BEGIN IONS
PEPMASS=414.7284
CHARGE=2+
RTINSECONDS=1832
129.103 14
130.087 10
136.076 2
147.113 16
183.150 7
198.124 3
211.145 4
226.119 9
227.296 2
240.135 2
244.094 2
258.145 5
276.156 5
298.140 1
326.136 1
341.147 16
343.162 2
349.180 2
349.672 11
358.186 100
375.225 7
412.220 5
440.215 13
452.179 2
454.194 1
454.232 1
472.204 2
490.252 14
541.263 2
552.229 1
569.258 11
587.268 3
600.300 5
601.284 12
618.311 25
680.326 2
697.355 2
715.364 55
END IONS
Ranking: {"LPQDVEK": 0.99}
Modifications: none; Molecular formula: C36H61N9O13; Calculated monoisotopic mass: 827.4389 Da; Error: +4.1 ppm; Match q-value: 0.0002; Precursor neutral mass: 827.442 Da; Residues whose order the peaks leave open: none
Explained peaks: {"147.113": "y1", "276.156": "y2", "375.225": "y3", "490.252": "y4", "618.311": "y5", "715.364": "y6", "358.186": "y6 2+", "211.145": "b2", "454.232": "b4", "129.103": "y1-H2O", "130.087": "y1-NH3", "258.145": "y2-H2O", "600.300": "y5-H2O", "601.284": "y5-NH3", "697.355": "y6-H2O", "349.180": "y6-H2O 2+", "349.672": "y6-NH3 2+", "183.150": "a2", "198.124": "internal PQ-CO", "226.119": "internal PQ", "244.094": "internal QD", "341.147": "internal PQD", "343.162": "internal QDV", "440.215": "internal PQDV", "472.204": "internal QDVE", "569.258": "internal PQDVE"}

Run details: Origin (species): Arabidopsis thaliana. The digest was prepared with trypsin. Mass spectrometer: Orbitrap Exploris 480. Fragmentation method: HCD.